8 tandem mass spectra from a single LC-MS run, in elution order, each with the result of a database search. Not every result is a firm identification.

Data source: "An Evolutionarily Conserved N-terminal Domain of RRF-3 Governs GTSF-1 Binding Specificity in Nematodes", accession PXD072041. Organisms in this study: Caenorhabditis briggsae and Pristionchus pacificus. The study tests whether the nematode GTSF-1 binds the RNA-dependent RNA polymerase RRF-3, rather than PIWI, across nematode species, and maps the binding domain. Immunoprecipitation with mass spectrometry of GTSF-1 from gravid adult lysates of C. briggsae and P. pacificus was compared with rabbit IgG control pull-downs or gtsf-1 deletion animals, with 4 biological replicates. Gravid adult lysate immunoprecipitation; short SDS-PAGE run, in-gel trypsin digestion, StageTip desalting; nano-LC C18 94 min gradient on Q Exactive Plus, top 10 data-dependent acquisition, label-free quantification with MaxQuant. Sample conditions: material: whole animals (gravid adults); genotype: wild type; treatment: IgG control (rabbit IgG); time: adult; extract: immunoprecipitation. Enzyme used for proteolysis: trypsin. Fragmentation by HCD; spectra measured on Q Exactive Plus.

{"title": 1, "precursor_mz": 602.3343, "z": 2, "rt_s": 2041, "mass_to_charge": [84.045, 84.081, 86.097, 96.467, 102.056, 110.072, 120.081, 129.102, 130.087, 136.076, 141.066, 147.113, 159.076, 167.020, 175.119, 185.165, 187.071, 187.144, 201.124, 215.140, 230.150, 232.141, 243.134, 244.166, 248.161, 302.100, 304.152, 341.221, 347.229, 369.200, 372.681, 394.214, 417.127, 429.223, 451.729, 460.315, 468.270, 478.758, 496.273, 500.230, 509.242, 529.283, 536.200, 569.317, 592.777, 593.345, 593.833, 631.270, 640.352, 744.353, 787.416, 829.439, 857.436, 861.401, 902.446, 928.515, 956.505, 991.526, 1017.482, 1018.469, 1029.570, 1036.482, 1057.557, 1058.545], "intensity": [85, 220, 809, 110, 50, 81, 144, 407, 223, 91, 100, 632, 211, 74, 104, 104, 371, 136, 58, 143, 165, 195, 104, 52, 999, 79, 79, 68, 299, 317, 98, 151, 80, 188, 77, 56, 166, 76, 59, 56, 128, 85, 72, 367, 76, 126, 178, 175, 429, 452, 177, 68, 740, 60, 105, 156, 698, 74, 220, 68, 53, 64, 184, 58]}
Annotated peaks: 147.113: y1, 248.161: y2, 347.229: y3, 460.315: y4, 631.270: b5, 744.353: b6, 372.681: b6 2+, 857.436: b7, 429.223: b7 2+, 956.505: b8, 478.758: b8 2+, 1057.557: b9, 529.283: b9 2+, 129.102: y1-H2O, 130.087: y1-NH3, 230.150: y2-H2O, 829.439: a7, 928.515: a8, 201.124: VT internal, 215.140: EL-CO internal, 243.134: EL internal, 84.045: E-H2O immonium, 84.081: K-NH3 immonium, 86.097: L/I immonium, 102.056: E immonium
Match: REESELLVTK
Confidence: 50%
Lower-ranked matches: REESEIIVTK [50%]
The sequence fits with Ile and with Leu.

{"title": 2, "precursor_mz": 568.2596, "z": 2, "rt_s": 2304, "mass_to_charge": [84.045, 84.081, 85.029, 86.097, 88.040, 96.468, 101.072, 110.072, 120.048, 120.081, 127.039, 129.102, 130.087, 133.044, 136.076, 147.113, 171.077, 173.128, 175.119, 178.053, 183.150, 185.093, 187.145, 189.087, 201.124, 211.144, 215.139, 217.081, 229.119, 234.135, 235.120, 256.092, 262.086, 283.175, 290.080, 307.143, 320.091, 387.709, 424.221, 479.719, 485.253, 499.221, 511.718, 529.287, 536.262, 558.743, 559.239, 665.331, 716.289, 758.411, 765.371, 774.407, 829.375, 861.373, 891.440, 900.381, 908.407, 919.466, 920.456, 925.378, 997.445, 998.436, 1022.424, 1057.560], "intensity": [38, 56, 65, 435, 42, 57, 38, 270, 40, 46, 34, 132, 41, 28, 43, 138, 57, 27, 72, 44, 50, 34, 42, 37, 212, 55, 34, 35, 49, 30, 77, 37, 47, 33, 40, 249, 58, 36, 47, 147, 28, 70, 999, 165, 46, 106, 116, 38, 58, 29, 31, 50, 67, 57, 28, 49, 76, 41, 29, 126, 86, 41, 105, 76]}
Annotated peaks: 147.113: y1, 307.143: y2, 925.378: y8, 1022.424: y9, 511.718: y9 2+, 211.144: b2, 829.375: b8, 129.102: y1-H2O, 130.087: y1-NH3, 861.373: y8-CH4SO, 479.719: y9-CH4SO 2+, 183.150: a2, 536.262: p-CH4SO 2+, 262.086: GGM(ox) internal, 84.045: E-H2O immonium, 84.081: K-NH3 immonium, 86.097: L/I immonium, 88.040: D immonium, 133.044: C(cam) immonium
Match: IPGGM(ox)IEDC(cam)K
Confidence: 90%
Theoretical neutral mass: 1134.5049 Da
Explained intensity: 51%
Stretches of unproven order: G3-D8

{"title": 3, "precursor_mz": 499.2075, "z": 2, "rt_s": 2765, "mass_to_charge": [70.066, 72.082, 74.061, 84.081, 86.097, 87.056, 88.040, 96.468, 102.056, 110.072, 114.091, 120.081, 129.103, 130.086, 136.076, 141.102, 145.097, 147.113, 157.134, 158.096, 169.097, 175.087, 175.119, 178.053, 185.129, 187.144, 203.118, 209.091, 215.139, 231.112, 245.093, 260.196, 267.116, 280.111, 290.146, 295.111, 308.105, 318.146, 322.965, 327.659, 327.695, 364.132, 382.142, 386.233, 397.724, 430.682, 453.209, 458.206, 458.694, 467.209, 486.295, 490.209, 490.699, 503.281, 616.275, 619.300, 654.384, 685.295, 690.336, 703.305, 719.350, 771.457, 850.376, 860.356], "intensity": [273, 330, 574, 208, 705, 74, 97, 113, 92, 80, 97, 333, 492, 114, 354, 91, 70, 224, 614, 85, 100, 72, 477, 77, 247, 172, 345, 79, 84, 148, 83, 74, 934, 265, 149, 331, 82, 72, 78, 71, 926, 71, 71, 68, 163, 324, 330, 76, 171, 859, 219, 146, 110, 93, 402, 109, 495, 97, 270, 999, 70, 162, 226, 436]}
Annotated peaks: 175.119: y1, 290.146: y2, 453.209: y3, 616.275: y4, 703.305: y5, 850.376: y6, 295.111: b2, 382.142: b3, 685.295: y5-H2O, 231.112: b2-CH4SO, 318.146: b3-CH4SO, 364.132: b3-H2O, 267.116: a2, 467.209: p-CH4SO 2+, 490.699: p-NH3 2+, 88.040: D immonium, 120.081: F immonium, 136.076: Y immonium
Match: M(ox)FSYYDR
Confidence: 99%
Theoretical neutral mass: 996.4011 Da
Explained intensity: 38%
Stretches of unproven order: none

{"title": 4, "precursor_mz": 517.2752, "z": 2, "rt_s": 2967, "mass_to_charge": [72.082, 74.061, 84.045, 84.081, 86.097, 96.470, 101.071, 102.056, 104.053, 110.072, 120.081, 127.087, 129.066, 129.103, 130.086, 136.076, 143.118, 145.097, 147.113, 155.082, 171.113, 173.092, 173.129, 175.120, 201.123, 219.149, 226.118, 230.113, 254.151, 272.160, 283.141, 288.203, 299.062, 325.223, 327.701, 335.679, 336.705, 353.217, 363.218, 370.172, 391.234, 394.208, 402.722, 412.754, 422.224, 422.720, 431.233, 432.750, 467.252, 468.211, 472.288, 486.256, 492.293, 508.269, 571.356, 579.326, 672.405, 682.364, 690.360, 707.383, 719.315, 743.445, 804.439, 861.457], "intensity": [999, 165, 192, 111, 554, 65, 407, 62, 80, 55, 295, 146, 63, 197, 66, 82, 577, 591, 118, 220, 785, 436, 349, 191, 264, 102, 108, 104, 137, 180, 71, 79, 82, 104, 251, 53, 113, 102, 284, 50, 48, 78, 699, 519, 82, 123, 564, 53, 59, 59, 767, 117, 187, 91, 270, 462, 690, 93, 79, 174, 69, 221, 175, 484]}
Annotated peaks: 175.120: y1, 288.203: y2, 492.293: y4, 579.326: y5, 707.383: y6, 804.439: y7, 402.722: y7 2+, 861.457: y8, 431.233: y8 2+, 173.092: b2, 230.113: b3, 690.360: y6-NH3, 394.208: y7-NH3 2+, 422.224: y8-H2O 2+, 422.720: y8-NH3 2+, 155.082: b2-H2O, 74.061: a1, 145.097: a2, 508.269: p-H2O 2+, 226.118: AGP internal, 283.141: GPQ internal, 370.172: GPQS internal, 84.045: Q-NH3 immonium, 86.097: L/I immonium, 101.071: Q immonium, 120.081: F immonium
Match: TAGPQSGFLR
Confidence: 99%
Theoretical neutral mass: 1032.5352 Da
Explained intensity: 44%
Stretches of unproven order: T1-A2, G7-F8

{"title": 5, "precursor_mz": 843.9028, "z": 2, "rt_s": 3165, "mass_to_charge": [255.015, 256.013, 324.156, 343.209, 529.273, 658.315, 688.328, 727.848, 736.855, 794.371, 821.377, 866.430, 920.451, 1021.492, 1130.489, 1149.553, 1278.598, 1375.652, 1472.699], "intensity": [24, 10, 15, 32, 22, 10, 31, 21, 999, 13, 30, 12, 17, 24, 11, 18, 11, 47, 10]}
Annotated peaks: 343.209: y3, 529.273: y5, 658.315: y6, 821.377: y7, 920.451: y8, 1021.492: y9, 1149.553: y10, 1278.598: y11, 1375.652: y12, 688.328: y12 2+, 1472.699: y13, 736.855: y13 2+, 794.371: y14 2+, 866.430: b8, 727.848: y13-H2O 2+, 324.156: PPE internal
Match: VDPPEQTVYEGEPAR
Confidence: 99%
Theoretical neutral mass: 1685.7897 Da
Explained intensity: 97%
Stretches of unproven order: G11-E12, P13-R15

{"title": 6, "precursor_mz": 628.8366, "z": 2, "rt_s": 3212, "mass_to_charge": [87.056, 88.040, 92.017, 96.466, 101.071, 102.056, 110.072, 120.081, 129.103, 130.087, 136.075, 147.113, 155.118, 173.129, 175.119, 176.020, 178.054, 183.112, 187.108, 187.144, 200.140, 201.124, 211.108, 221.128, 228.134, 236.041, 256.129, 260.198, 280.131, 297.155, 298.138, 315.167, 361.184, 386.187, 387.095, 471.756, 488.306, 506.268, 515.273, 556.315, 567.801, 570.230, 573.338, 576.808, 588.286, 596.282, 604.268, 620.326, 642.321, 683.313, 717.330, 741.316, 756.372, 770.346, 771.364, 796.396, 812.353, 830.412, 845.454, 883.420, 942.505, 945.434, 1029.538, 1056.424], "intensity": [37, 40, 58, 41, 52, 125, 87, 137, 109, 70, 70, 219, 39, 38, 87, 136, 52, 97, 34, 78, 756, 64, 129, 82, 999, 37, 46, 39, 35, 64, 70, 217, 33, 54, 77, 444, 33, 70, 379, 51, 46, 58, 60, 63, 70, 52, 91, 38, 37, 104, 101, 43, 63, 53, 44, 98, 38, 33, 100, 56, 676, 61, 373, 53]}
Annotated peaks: 147.113: y1, 260.198: y2, 488.306: y4, 845.454: y7, 942.505: y8, 471.756: y8 2+, 1029.538: y9, 515.273: y9 2+, 228.134: b2, 315.167: b3, 129.103: y1-H2O, 130.087: y1-NH3, 506.268: y9-H2O 2+, 211.108: b2-NH3, 297.155: b3-H2O, 298.138: b3-NH3, 87.056: a1, 200.140: a2, 620.326: p-NH3 2+, 173.129: LS-CO internal, 183.112: LS-H2O internal, 201.124: LS internal, 570.230: PGYHD internal, 683.313: PGYHDI internal, 88.040: D immonium, 110.072: H immonium, 136.075: Y immonium
Match: NLSPGYHDIIK
Confidence: 99%
Theoretical neutral mass: 1255.6561 Da
Explained intensity: 70%
Stretches of unproven order: N1-L2, G5-H7, D8-I9

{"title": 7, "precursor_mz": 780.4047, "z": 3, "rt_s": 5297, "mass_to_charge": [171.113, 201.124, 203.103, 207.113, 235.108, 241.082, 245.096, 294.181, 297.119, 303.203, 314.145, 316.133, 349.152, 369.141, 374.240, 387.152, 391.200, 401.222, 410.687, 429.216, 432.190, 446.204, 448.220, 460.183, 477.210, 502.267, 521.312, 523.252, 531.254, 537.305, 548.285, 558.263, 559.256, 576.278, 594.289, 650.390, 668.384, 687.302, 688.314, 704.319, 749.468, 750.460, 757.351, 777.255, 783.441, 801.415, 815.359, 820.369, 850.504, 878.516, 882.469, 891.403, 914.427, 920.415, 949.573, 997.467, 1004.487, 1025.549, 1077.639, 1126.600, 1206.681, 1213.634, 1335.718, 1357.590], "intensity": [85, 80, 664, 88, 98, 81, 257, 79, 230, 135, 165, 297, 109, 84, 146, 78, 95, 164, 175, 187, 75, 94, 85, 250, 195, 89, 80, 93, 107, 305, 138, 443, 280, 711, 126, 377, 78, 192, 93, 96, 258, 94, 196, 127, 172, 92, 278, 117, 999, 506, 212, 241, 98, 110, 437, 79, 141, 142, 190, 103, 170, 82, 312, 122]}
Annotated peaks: 303.203: y3, 374.240: y4, 537.305: y5, 650.390: y6, 850.504: y8, 949.573: y9, 1077.639: y10, 1206.681: y11, 1335.718: y12, 882.469: y16 2+, 314.145: b3, 477.210: b4, 576.278: b5, 820.369: b7, 891.403: b8, 1004.487: b9, 297.119: b3-NH3, 460.183: b4-NH3, 558.263: b5-H2O, 559.256: b5-NH3, 548.285: a5, 201.124: VT internal, 207.113: YA-CO internal, 235.108: YA internal, 245.096: PM(ox) internal, 316.133: PM(ox)A internal, 349.152: GQY internal, 369.141: EEQ-H2O internal, 387.152: EEQ internal, 391.200: QYV internal, 429.216: PM(ox)AI internal, 448.220: GQYV internal, 687.302: PM(ox)AIEE internal
Match: QGQYVPM(ox)AIEEQVTVIYAGVK
Confidence: 99%
Theoretical neutral mass: 2338.1879 Da
Explained intensity: 63%
Stretches of unproven order: Q1-Q3, P6-M7, T14-V15, G19-K21

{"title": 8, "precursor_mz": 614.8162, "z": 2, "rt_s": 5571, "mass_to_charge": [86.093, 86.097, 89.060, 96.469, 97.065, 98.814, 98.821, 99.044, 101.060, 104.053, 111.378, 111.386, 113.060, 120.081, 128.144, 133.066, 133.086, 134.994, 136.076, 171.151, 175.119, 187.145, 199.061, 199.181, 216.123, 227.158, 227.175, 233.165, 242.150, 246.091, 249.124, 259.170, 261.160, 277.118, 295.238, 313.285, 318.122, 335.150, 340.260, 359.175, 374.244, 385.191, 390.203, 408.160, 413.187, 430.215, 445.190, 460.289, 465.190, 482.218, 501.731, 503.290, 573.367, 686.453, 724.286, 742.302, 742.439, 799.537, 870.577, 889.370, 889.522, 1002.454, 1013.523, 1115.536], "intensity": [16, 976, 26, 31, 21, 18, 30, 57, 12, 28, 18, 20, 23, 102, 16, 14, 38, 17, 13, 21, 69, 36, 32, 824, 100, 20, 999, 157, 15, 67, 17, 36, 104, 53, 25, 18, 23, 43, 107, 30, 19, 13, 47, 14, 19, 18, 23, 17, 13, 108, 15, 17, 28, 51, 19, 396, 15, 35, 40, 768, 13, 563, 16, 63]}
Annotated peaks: 175.119: y1, 335.150: y2, 482.218: y3, 742.302: y5, 889.370: y6, 445.190: y6 2+, 1002.454: y7, 501.731: y7 2+, 1115.536: y8, 227.175: b2, 340.260: b3, 318.122: y2-NH3, 465.190: y3-NH3, 724.286: y5-H2O, 199.181: a2, 233.165: IF-CO internal, 249.124: FE-CO internal, 261.160: IF internal, 277.118: FE internal, 374.244: LIF internal, 390.203: IFE internal, 408.160: FEM internal, 503.290: LIFE internal, 86.097: L/I immonium, 104.053: M immonium, 120.081: F immonium
Match: LLIFEMFC(cam)R
Confidence: 99%
Theoretical neutral mass: 1227.6144 Da
Explained intensity: 84%
Stretches of unproven order: E5-M6